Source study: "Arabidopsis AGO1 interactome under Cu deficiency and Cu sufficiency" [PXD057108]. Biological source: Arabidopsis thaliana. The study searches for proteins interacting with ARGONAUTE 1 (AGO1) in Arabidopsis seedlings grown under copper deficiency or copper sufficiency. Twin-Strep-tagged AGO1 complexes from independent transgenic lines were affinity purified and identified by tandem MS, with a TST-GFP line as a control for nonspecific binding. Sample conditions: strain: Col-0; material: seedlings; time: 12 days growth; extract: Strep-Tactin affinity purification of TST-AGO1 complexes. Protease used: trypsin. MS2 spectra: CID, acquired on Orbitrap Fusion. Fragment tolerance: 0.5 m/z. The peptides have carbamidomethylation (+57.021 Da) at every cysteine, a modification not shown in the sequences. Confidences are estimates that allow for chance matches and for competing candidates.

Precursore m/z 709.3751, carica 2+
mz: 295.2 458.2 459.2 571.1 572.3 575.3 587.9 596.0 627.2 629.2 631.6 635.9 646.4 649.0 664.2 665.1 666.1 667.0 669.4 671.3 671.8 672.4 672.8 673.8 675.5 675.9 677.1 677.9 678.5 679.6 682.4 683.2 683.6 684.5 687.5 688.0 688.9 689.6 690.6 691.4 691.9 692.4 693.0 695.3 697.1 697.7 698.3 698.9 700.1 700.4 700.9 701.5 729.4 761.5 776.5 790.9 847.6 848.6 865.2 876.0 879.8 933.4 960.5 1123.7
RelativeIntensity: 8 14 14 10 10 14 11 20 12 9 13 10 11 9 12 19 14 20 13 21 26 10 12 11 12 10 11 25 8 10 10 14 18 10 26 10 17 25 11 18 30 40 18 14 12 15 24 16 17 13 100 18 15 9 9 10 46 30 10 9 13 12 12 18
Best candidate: FFYLGTPASLSSK, 0.99
Chemical formula: C68H100N14O19
Error: +4.7 ppm
Explained intensity: 18%
Order taken from the database: G5-T6, P7-K13
Ion assignments: y7 = 689.6 | y9 = 847.6 | y10 = 960.5 | y11 = 1123.7 | b2 = 295.2 | b3 = 458.2 | b6 = 729.4 | precursor-18(2+) = 700.4 | y7+i = 690.6 | y9+i = 848.6